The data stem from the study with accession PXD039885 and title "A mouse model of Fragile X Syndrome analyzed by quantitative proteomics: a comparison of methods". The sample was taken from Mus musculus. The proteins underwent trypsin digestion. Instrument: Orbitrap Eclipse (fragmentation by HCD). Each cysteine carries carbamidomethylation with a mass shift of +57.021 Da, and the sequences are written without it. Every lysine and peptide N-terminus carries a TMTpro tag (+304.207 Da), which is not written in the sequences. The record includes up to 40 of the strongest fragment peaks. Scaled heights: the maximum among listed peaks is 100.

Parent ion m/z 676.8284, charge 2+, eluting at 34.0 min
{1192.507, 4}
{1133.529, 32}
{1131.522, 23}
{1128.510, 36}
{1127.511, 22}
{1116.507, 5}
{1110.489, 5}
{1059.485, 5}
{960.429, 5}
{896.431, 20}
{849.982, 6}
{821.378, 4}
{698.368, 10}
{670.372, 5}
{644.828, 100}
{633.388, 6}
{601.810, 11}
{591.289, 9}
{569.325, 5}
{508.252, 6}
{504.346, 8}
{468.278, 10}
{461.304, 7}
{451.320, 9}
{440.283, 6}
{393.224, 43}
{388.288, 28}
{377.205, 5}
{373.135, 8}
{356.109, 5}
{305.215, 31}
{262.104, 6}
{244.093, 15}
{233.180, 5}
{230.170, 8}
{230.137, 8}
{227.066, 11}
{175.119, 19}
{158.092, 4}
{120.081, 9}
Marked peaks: y1 +R 175.119, y3 +FA 393.224, y4 +D 508.252, b1 +Y 468.278, b2 +T 569.325, b3 +E 698.368, b5 +M(ox)D 960.429, y1-NH3 158.092, y5-CH4SO 591.289, y7-CH4SO 821.378, b5-CH4SO 896.431, a1 440.283, a3 670.372, precursor-CH4SO 2+ 644.828, immonium F 120.081, tag ion 305.215
Candidates:
1. YTEM(ox)DFAR	0.99
Modifications: oxidation on M4
Elemental formula: C53[13C]7H90N12[15N]2O19S
Monoisotopic mass: 1351.6403 Da
Precursor error: +1.4 ppm
Cleavages seen: 6 of 7
Precursor neutral mass: 1351.642 Da
Order not fixed by the main ion series: F6-A7